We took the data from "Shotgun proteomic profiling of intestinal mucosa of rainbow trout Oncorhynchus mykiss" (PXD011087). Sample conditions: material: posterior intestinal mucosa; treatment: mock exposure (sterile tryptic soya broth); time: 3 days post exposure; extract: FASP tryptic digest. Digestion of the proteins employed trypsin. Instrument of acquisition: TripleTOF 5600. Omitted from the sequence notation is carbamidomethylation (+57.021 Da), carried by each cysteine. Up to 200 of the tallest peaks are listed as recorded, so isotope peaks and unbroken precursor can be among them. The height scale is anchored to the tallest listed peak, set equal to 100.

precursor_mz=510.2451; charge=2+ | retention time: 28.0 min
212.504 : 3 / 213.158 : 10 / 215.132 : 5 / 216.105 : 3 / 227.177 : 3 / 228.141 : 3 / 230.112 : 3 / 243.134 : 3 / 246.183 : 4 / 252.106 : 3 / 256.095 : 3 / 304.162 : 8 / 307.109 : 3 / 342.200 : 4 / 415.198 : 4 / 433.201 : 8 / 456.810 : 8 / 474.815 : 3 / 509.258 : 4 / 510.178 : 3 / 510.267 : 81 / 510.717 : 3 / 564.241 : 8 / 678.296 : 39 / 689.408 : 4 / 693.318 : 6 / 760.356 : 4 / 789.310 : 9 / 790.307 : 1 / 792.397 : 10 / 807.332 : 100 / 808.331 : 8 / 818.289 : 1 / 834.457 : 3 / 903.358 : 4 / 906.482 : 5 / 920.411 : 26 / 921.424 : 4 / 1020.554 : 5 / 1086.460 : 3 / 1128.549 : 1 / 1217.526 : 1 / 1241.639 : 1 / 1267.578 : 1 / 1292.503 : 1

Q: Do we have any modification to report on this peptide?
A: None.

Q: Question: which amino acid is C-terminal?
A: R = arginine.

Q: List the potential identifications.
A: VLENMEER (near certain)

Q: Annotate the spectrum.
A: y2 at 304.162, y3 at 433.201, y4 at 564.241, y5 at 678.296, y6 at 807.332, y7 at 920.411, b2 at 213.158, b3 at 342.200, y3-H2O at 415.198, y6-H2O at 789.310, int. LE at 243.134, y6-H2O isotope at 790.307, y6 isotope at 808.331

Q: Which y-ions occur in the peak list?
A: y2, y3, y4, y5, y6 and y7.

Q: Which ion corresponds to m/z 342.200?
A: Ion: b3. m/z: 342.200. Corresponds to the first 3 residues (VLE), charge 1+.

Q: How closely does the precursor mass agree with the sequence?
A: Error +0.3 ppm vs. calculated m/z 510.2449.